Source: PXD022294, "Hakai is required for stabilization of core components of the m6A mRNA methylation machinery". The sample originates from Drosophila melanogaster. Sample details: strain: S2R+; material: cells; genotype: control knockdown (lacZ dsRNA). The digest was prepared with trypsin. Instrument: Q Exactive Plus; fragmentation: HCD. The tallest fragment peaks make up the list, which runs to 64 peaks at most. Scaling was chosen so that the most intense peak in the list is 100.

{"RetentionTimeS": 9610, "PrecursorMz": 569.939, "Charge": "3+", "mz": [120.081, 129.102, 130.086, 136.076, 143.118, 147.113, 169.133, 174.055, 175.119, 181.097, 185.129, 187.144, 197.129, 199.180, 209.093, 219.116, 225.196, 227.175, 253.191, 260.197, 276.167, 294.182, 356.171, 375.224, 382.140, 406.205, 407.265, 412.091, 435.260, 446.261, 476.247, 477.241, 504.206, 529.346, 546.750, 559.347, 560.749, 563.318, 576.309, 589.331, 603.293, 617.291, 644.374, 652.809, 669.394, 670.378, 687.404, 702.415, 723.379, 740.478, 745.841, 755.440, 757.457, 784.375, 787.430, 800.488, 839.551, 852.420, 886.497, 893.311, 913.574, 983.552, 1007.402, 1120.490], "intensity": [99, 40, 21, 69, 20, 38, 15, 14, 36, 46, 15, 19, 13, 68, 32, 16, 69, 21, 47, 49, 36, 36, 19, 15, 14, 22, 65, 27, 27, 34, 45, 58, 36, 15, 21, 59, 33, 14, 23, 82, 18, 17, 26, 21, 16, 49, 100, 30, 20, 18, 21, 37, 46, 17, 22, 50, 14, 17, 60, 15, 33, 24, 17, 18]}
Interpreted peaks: [(120.081, "imm F"), (175.119, "y1"), (219.116, "b2"), (276.167, "y2"), (356.171, "b3"), (435.260, "y8-NH3²⁺"), (476.247, "y4"), (589.331, "y5"), (702.415, "y6"), (893.311, "b8")]
Best hit: FAHENGIALIIAETR and an iron(III) ion in place of three protons (+52.911 Da), position not fixed by the fragments, 0.90
Protein match: E1 ubiquitin-activating enzyme (Uba1, Q8T0L3)
Measured neutral mass: 1706.795 Da